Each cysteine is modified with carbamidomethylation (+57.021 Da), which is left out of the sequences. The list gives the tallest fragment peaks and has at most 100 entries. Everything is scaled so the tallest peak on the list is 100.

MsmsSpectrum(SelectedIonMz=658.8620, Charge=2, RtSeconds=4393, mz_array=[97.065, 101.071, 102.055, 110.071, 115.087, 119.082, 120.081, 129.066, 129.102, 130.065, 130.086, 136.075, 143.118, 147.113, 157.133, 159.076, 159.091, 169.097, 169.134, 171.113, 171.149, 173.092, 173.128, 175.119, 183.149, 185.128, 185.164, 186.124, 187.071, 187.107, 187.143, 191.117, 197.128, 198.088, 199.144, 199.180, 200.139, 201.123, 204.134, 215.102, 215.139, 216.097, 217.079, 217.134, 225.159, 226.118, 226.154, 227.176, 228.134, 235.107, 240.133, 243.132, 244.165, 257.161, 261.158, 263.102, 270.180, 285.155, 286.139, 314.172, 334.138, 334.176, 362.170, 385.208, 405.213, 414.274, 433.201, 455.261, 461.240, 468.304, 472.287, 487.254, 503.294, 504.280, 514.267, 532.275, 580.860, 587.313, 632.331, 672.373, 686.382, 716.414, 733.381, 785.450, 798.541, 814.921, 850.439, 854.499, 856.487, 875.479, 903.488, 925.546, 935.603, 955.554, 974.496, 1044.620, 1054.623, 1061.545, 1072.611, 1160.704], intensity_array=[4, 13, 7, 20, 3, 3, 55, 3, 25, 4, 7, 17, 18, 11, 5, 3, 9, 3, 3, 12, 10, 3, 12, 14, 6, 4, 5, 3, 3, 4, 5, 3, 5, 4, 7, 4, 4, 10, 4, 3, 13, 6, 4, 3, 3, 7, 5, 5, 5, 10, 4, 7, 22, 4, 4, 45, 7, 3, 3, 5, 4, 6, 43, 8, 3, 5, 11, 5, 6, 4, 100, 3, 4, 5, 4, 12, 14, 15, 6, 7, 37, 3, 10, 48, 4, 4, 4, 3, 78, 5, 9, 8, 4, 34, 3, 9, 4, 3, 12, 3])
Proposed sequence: FDVVAVVDPVTR (99%)
Modified residues: none | Chemical formula: C60H97N15O18 | Matched intensity: 59% | Cleavages seen: 8 of 11 | Neutral mass: 1315.709 Da | Residues the ladder does not order: F1-D2, P9-T11
Peak identities: 472.287 is y4, 856.487 is y8, 120.081 is imm(F), 785.450 is y7, 263.102 is b2, 362.170 is b3, 686.382 is y6, 955.554 is y9, 143.118 is internal VA-CO, 587.313 is y5, 175.119 is y1, 171.113 is internal VA, 532.275 is b5, 173.128 is internal VT-CO, 235.107 is a2, 201.123 is internal VT, 171.149 is internal VV-CO, 385.208 is internal DVVA, 270.180 is internal VVA, 199.144 is internal VV, 461.240 is b4, 334.176 is a3, 455.261 is y4-NH3, 314.172 is internal DVV, 504.280 is a5, 197.128 is internal PV, 187.107 is internal DV-CO, 1054.623 is y10, 514.267 is b5-H2O, 215.102 is internal DV, 169.134 is internal PV-CO

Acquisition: The sample analysed here came from Homo sapiens. Recorded for this sample: material: lung tissue; clinical group: lung adenocarcinoma tumor; method: nanoLC-MS/MS, Q Exactive Plus, data-dependent, label-free. The spectra were recorded with HCD fragmentation.